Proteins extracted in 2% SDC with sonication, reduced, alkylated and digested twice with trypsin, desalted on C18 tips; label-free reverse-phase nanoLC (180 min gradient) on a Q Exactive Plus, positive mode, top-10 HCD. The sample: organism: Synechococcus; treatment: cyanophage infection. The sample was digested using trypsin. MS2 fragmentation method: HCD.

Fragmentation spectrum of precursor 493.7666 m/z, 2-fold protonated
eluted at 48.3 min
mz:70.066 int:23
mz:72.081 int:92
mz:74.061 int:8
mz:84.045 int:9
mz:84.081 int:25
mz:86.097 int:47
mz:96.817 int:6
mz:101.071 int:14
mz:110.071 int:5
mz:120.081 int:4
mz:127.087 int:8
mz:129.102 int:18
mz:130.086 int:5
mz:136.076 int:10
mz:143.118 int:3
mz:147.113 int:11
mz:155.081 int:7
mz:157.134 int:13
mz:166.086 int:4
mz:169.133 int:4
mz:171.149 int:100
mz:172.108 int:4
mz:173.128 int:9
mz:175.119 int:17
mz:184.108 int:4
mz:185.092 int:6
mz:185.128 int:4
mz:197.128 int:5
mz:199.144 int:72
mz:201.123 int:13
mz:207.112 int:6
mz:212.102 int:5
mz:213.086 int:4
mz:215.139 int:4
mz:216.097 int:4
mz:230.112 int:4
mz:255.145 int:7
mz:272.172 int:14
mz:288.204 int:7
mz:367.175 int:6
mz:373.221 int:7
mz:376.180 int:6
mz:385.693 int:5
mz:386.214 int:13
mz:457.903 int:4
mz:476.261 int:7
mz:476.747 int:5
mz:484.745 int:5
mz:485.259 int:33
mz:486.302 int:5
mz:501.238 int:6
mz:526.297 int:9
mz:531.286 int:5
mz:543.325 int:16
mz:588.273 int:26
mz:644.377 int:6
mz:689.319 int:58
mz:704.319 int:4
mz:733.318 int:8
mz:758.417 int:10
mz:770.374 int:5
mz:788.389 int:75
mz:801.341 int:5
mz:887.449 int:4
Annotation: 175.119 (y_1) | 272.172 (y_2) | 386.214 (y_3) | 501.238 (y_4) | 588.273 (y_5) | 689.319 (y_6) | 788.389 (y_7) | 199.144 (b_2) | 255.145 (y_2-NH3) | 770.374 (y_7-H2O) | 385.693 (y_7-H2O²⁺) | 171.149 (a_2) | 173.128 (int. VT-CO) | 184.108 (int. NP-CO) | 201.123 (int. VT) | 212.102 (int. NP) | 70.066 (imm. P) | 72.081 (imm. V) | 74.061 (imm. T)
Sequence: VVVTSDNPR [0.99]
Mods: none
Chemical formula: C41H71N13O15
Calculated monoisotopic mass: 985.5193 Da
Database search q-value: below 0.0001
Measured neutral mass: 985.519 Da